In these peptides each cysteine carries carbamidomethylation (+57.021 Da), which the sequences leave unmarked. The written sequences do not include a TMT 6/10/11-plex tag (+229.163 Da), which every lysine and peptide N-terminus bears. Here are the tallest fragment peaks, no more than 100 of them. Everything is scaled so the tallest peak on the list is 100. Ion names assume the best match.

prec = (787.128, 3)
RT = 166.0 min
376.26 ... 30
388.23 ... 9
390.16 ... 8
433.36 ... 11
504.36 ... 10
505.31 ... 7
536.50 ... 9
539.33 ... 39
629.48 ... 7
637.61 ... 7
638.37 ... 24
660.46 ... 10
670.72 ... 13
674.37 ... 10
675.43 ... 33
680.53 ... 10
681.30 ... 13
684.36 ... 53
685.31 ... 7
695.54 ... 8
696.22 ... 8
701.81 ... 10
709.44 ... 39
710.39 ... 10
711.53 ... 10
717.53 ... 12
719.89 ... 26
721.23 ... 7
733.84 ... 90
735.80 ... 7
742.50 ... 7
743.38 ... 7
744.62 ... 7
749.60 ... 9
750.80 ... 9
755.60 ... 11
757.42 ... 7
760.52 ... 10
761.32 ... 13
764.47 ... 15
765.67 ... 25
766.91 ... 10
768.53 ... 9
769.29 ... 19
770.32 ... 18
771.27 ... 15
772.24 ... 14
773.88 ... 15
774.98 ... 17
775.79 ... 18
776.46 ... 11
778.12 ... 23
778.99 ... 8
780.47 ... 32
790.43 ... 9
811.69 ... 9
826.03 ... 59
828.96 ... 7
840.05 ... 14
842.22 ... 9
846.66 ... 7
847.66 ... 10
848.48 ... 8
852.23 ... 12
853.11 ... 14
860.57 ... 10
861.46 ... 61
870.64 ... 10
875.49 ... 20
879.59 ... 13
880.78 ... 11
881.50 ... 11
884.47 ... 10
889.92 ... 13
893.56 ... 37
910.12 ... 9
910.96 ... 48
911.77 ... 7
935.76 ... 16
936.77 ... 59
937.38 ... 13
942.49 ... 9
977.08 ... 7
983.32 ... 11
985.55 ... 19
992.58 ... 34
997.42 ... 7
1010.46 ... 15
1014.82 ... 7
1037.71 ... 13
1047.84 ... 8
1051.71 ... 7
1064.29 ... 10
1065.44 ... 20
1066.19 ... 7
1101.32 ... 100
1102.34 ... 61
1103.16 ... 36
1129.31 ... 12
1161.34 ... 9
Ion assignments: 376.26 = y1; 539.33 = y2; 638.37 = y3; 709.44 = y4; 780.47 = y5; 893.56 = y6; 675.43 = y8²⁺; 840.05 = y11²⁺; 985.55 = y13²⁺; 390.16 = b1; 681.30 = b3; 881.50 = b5; 1010.46 = b6; 684.36 = b7²⁺; 733.84 = b8²⁺; 826.03 = b10²⁺; 861.46 = b11²⁺; 910.96 = b12²⁺; 790.43 = b9²⁺ or y10²⁺; 992.58 = y7 or b13²⁺; 710.39 = y4 13C
Best match: CQYVTEKVLAAVYK
Probability: 99%
PTMs: only the fixed ones
Chemical formula: C100[13C]12H182N21[15N]3O28S
Bonds covered: 11 of 13
Measured neutral mass: 2358.362 Da
Order taken from the database: Q2-Y3, V4-T5

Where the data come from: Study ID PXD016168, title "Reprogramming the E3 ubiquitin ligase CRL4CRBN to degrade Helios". Origin (species): Homo sapiens. Recorded for this sample: run type: fraction series; strain: Jurkat; material: cells; health: T-cell acute lymphoblastic leukemia cell line; time: 4 hours; tmt channels: vehicle (DMSO) x3, ALV1 1 µM, ALV2 1 µM; fraction: 2. Enzyme used for proteolysis: trypsin. The mass spectrometer used was Orbitrap Fusion Lumos, with CID as the fragmentation method. Fragments were measured at unit resolution, so match them within 0.5 m/z.